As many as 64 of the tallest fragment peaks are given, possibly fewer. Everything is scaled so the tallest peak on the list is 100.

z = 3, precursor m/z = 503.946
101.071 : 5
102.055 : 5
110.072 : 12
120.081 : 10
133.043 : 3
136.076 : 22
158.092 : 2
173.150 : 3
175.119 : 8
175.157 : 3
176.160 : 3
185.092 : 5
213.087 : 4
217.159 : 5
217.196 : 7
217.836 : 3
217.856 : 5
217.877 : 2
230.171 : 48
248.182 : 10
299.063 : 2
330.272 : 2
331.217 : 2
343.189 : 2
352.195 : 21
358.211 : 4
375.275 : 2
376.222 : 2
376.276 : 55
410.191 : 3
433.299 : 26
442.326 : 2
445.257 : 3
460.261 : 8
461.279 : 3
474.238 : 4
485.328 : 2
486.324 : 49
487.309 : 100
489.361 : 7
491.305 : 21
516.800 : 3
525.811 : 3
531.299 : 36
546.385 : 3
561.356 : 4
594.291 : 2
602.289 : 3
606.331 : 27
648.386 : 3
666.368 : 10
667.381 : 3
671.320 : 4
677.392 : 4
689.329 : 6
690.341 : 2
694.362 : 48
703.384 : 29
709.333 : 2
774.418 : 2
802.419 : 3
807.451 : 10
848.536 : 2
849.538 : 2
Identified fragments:
y1+ 376.276
y2+ 491.305
y3+ 606.331
y4+ 703.384
y4++ 352.195
b1+ 331.217
b2+ 460.261
b3+ 531.299
b4+ 694.362
b5+ 807.451
y4-H2O++ 343.189
a4+ 666.368
int. PD-CO 185.092
int. PD 213.087
immonium E 102.055
immonium Y 136.076
whole tag 230.171
Proposed sequence: (tmt)-TEAYLPDDK(tmt)
Confidence: 0.99
PTMs: a TMT 6/10/11-plex tag on the N-terminus and a TMT 6/10/11-plex tag on K9; Chemical formula: C62[13C]8H110N12[15N]2O22; Calculated monoisotopic mass: 1508.8128 Da; Intensity explained: 50%; Cleavages seen: 8 of 8; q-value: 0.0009; Measured neutral mass: 1508.816 Da

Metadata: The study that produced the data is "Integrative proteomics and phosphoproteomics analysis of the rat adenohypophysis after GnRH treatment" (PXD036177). Sample from Rattus norvegicus. Enzymatic digestion was performed using trypsin. Fragmentation was carried out by HCD, with Q Exactive HF as the instrument.